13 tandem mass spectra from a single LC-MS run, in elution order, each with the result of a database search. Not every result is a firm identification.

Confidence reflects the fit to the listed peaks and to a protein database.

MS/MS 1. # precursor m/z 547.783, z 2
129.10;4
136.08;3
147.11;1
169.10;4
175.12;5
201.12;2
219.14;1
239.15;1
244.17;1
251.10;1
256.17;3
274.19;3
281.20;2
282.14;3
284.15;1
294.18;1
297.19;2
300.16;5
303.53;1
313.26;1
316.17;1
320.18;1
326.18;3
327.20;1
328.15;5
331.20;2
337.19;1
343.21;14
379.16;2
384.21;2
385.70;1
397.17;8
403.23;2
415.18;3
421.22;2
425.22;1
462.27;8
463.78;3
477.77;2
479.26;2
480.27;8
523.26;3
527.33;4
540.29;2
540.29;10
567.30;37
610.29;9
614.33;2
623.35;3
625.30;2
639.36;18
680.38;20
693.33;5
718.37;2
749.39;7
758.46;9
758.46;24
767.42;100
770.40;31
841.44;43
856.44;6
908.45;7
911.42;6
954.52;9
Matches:
* [Formyl]-EGISISHPAR (80%)
Fragment annotation: 767.42 is y7, 567.30 is y5, 680.38 is y6, 343.21 is y3, 480.27 is y4, 397.17 is b4-18, 175.12 is y1, 328.15 is b3, 300.16 is a3, 169.10 is PA internal, 415.18 is b4, 326.18 is y3-17, 384.21 is y7^2, 201.12 is IS internal, 284.15 is y5^2, 425.22 is SISH internal

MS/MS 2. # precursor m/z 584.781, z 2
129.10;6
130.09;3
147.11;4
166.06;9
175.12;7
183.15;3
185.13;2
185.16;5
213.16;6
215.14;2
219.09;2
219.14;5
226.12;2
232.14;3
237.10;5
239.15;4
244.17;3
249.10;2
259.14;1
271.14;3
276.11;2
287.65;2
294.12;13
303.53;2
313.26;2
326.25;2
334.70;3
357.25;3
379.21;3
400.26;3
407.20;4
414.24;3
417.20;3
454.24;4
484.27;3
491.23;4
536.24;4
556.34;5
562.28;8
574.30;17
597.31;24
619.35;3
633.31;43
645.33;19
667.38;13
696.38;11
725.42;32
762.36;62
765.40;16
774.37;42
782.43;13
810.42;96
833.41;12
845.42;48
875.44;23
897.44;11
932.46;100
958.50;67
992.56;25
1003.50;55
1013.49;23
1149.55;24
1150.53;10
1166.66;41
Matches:
* [Formyl]-HAGLEAAVC[Carbamidomethyl]GR (90%)
Formula: C47H77N17O16S
Calculated mass: 1167.5455 Da
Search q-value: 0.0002
Fragment annotation: 932.46 is y9, 762.36 is y7, 1003.50 is y10, 633.31 is y6, 875.44 is y8, 294.12 is b3, 166.06 is b1, 562.28 is y5, 175.12 is y1, 237.10 is b2, 536.24 is b5, 407.20 is b4, 491.23 is y4, 379.21 is a4, 232.14 is y2, 276.11 is b3-18, 219.09 is b2-18

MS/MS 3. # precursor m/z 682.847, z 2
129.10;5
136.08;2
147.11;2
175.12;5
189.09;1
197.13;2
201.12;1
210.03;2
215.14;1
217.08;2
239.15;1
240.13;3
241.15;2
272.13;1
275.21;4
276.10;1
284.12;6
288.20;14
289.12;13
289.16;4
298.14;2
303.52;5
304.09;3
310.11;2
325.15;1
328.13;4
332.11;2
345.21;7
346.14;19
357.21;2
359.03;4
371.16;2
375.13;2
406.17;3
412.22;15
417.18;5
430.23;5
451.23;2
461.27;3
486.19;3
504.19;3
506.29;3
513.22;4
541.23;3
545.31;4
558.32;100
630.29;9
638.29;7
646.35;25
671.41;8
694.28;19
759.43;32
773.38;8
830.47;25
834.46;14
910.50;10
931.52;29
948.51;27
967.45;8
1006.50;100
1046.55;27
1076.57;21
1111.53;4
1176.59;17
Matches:
* [Formyl]-IM[Oxidation]GANYIPGEKK (90%)
Formula: C60H97N15O19S
Calculated mass: 1363.6806 Da
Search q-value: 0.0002
Fragment annotation: 558.32 is y5, 948.51 is y8, 1076.57 is y10, 694.28 is b6, 346.14 is b3, 412.22 is PGEK internal, 834.46 is y7, 289.12 is b2, 630.29 is b6-64, 671.41 is y6, 284.12 is PGE internal, 129.10 is y1-18, 417.18 is b4, 513.22 is b5-18, 275.21 is y2, 328.13 is b3-18, 461.27 is y4, 406.17 is GANY internal, 147.11 is y1, 136.08 is immonium Y, 276.10 is M[Oxidation]GA internal

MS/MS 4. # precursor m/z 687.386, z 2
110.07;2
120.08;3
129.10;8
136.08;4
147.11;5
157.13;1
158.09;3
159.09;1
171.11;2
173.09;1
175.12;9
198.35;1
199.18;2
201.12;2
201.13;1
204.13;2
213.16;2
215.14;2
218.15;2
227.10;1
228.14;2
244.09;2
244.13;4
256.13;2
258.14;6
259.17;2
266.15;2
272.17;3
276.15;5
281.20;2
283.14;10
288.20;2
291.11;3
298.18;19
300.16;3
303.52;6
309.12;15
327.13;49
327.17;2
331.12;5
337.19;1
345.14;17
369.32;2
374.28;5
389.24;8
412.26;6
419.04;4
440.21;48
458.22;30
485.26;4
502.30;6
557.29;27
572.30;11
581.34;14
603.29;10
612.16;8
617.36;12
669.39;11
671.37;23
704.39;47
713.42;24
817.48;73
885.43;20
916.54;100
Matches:
* [Formyl]-NTTLVISGADKVK (90%)
Formula: C59H104N16O21
Calculated mass: 1372.7562 Da
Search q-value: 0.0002
Fragment annotation: 916.54 is y9, 817.48 is y8, 327.13 is b3-18, 440.21 is b4-18, 704.39 is y7, 458.22 is b4, 557.29 is b5, 345.14 is b3, 617.36 is y6, 129.10 is y1-18, 258.14 is ISG internal, 147.11 is y1, 331.12 is SGAD internal, 374.28 is y3, 244.13 is DK internal, 213.16 is LV internal, 215.14 is TL internal, 201.12 is IS internal, 244.09 is b2

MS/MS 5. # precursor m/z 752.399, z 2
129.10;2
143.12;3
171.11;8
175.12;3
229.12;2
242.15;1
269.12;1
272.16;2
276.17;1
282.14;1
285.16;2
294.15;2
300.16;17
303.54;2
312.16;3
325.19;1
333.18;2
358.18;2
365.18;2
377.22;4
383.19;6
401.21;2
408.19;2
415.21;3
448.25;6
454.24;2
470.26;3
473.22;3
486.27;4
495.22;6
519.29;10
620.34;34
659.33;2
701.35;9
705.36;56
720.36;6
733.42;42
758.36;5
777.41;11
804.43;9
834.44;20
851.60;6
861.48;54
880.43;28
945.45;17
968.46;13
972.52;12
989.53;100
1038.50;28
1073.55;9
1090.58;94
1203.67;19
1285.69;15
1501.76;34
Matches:
* EVTALGGAVPISC[Carbamidomethyl]TK selected as M+1 (98%)
Formula: C64H111N17O22S
Calculated mass: 1501.7810 Da
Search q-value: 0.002
Fragment annotation: 989.53 is y10, 705.36 is y6, 804.43 is y7, 495.22 is y4, 383.19 is b4-18, 312.16 is b3-18, 408.19 is y3, 229.12 is b2, 401.21 is b4, 129.10 is y1-18, 285.16 is GGAV internal, 272.16 is VTA internal, 242.15 is ALG internal, 325.19 is GAVP internal

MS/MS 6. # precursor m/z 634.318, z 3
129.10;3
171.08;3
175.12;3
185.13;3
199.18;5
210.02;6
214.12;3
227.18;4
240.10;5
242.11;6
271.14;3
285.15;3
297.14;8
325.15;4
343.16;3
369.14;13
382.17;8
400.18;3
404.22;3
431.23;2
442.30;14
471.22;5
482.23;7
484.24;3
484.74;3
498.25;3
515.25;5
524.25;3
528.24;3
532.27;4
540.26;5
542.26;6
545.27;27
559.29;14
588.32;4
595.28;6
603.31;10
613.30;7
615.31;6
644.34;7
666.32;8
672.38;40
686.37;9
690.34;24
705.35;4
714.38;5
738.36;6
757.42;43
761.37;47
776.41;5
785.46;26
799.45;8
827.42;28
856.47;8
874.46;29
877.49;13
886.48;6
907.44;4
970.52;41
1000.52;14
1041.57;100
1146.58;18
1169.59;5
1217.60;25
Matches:
* [Formyl]-AAATGAAAAAGSQLASAQEAGK (80%)
Fragment annotation: 761.37 is y8, 874.46 is y9, 1217.60 is y13, 690.34 is y7, 1146.58 is y12, 603.31 is y6, 666.32 is b9-18, 382.17 is b5-18, 613.30 is b8, 242.11 is b3, 542.26 is b7, 595.28 is b8-18, 515.25 is y5-17, 471.22 is b6, 325.15 is b4-18, 532.27 is y5, 171.08 is b2, 214.12 is a3, 404.22 is y4, 400.18 is b5, 271.14 is GAAA internal, 129.10 is y1-18, 343.16 is b4, 285.15 is AAAA internal, 524.25 is b7-18

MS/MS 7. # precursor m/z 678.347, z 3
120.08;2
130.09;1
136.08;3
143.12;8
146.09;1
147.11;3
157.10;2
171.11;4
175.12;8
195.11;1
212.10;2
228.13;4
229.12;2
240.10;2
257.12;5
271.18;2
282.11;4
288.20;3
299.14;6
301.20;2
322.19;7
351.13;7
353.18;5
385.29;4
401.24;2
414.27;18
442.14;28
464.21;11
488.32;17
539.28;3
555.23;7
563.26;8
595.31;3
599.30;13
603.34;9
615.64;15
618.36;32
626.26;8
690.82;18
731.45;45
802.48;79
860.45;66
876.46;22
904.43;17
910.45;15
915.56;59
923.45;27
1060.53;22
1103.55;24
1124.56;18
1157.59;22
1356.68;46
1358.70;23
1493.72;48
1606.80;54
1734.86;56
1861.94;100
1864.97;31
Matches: no peptide assigned

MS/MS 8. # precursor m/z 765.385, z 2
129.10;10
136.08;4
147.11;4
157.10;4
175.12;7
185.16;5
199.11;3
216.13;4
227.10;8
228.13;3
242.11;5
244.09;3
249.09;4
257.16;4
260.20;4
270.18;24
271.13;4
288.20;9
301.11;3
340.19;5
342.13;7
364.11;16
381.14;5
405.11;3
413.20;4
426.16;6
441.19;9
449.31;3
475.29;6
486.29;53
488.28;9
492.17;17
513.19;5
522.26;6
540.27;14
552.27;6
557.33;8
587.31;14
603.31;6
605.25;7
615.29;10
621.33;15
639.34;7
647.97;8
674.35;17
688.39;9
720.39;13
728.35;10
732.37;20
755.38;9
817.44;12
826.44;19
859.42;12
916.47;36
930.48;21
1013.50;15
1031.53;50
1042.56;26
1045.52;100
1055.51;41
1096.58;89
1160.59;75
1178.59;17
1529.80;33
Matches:
* [Formyl]-GYDQIVHDVSLQK (40%)
Fragment annotation: 826.44 is y7, 492.17 is b4, 364.11 is b3, 129.10 is y1-18, 557.33 is y5-17, 605.25 is b5, 475.29 is y4, 136.08 is immonium Y, 257.16 is y2-18, 147.11 is y1, 249.09 is b2

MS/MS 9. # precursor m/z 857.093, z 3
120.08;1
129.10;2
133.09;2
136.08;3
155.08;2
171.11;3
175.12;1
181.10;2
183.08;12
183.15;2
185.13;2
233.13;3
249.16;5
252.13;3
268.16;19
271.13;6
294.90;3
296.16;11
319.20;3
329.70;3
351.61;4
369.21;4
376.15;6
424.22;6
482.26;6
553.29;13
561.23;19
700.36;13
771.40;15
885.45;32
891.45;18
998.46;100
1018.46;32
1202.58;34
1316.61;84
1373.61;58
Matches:
* [Formyl]-GPIQNLDDHLANPTAVNAFAYATK (85%)
Formula: C114H173N31O37
Calculated mass: 2568.2609 Da
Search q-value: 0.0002
Fragment annotation: 1316.61 is b12, 1202.58 is b11, 1018.46 is b9, 885.45 is y8, 268.16 is a3, 771.40 is y7, 553.29 is y5, 700.36 is y6, 183.08 is b2, 296.16 is b3, 482.26 is y4, 424.22 is b4, 369.21 is PTAV internal, 319.20 is y3, 136.08 is immonium Y, 171.11 is AV internal, 155.08 is a2, 129.10 is y1-18, 120.08 is immonium F

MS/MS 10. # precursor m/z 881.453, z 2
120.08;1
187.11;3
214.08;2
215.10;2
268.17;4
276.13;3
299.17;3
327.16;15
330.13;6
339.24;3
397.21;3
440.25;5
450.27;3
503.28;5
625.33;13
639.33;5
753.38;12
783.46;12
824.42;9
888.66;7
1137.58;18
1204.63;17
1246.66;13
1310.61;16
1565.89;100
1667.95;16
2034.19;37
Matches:
* [Formyl]-NAIINAAELASYDQIK (40%)
Fragment annotation: 1137.58 is y10, 327.16 is b3, 625.33 is b6, 753.38 is y6, 824.42 is y7, 503.28 is y4, 440.25 is b4, 299.17 is a3, 214.08 is b2

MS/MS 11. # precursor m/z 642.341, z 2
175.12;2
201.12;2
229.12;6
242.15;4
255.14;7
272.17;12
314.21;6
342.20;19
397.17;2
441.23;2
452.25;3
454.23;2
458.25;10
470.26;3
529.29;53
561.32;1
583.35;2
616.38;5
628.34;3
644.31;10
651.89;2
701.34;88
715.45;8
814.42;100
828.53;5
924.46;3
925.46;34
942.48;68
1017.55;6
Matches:
* [Formyl]-SLLQLGDAWPR (85%)
Formula: C58H90N16O17
Calculated mass: 1282.6670 Da
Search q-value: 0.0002
Fragment annotation: 814.42 is y7, 701.34 is y6, 942.48 is y8, 529.29 is y4, 925.46 is y8-17, 342.20 is b3, 272.17 is y2, 644.31 is y5, 458.25 is y3, 255.14 is y2-17, 314.21 is a3, 229.12 is b2, 242.15 is LQ internal, 470.26 is b4, 924.46 is y8-18, 452.25 is b4-18, 583.35 is b5, 175.12 is y1, 201.12 is a2, 441.23 is y3-17

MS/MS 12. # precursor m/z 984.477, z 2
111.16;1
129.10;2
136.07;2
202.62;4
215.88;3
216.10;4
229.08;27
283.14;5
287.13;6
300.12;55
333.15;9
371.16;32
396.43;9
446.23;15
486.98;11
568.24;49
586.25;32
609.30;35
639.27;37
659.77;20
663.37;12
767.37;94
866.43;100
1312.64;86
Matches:
* [Formyl]-EAAANTAFNAIVSAYNANK (40%)
Fragment annotation: 866.43 is y8, 767.37 is y7, 300.12 is b3, 568.24 is b6-18, 639.27 is b7-18, 609.30 is y5, 586.25 is b6, 371.16 is b4, 229.08 is b2, 446.23 is y4, 333.15 is AFN internal, 287.13 is ANT internal, 216.10 is NT internal, 129.10 is y1-18, 136.07 is immonium Y

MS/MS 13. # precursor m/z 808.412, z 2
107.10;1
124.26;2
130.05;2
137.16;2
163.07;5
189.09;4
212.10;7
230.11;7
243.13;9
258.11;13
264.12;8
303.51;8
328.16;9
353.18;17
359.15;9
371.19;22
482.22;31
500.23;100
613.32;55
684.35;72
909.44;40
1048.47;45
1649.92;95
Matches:
* [Formyl]-ITQELAEIVGGAAATSG (40%)
Fragment annotation: 500.23 is b4, 684.35 is b6, 613.32 is b5, 909.44 is b8-17, 482.22 is b4-18, 371.19 is b3, 353.18 is b3-18, 258.11 is QE internal, 243.13 is b2, 359.15 is TQE internal, 264.12 is y3, 230.11 is TQ internal, 212.10 is TQ-18 internal, 163.07 is y2, 189.09 is TS internal

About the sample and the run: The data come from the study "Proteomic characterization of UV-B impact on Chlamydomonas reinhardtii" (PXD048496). The sample comes from Chlamydomonas reinhardtii. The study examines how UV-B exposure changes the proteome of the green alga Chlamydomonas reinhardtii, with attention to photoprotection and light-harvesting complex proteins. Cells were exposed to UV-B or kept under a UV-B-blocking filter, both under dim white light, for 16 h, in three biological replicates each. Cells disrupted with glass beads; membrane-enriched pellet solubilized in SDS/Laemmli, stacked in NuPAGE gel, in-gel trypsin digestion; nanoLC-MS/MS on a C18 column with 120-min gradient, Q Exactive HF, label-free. Recorded for this sample: material: cells, membrane-enriched pellet; treatment: UV-B; time: 16 h; medium: High Salt Medium. Enzyme: trypsin. For these measurements the instrument was Q Exactive HF.